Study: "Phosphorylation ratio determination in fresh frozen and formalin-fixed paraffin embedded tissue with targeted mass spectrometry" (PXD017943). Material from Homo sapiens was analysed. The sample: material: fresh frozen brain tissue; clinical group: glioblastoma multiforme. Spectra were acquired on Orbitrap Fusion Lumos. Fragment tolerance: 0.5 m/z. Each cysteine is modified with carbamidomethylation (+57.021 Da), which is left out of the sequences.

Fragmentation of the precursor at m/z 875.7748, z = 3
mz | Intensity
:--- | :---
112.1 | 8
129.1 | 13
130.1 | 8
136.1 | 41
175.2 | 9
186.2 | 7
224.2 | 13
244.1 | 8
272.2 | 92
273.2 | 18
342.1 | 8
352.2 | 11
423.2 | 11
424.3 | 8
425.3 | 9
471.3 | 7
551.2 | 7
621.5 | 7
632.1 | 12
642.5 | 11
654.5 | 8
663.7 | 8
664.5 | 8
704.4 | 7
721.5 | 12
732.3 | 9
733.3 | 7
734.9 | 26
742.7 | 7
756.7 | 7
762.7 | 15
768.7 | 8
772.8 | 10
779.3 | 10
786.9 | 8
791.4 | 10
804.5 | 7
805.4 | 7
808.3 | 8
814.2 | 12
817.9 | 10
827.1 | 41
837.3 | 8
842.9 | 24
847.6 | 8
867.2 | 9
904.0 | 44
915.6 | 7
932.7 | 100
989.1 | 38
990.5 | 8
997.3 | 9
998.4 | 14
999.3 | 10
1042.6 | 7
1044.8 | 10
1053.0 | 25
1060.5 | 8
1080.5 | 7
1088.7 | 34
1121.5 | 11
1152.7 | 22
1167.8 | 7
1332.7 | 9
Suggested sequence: S(+79.97)PGQAQLGPQLGQPQPRPPPQGGPR - confident
Modifications: phosphorylation on S1
Theoretical neutral mass: 2624.2973 Da
Source protein: Synapsin-3 (SYN3, O14994)
Organism: Homo sapiens
Neutral mass: 2624.303 Da
Peak identities: 932.7 y18²⁺, 272.2 y2, 904.0 y17²⁺, 989.1 y19²⁺, 1088.7 y21²⁺, 734.9 y14²⁺, 1053.0 y20²⁺, 1152.7 y22²⁺, 224.2 b3-H3PO4, 632.1 b6-NH3, 721.5 b8-H3PO4, 642.5 y12²⁺, 352.2 b4-H3PO4, 423.2 b5-H3PO4, 791.4 y15²⁺ or a8, 175.2 y1, 805.4 y8, 551.2 b6-H3PO4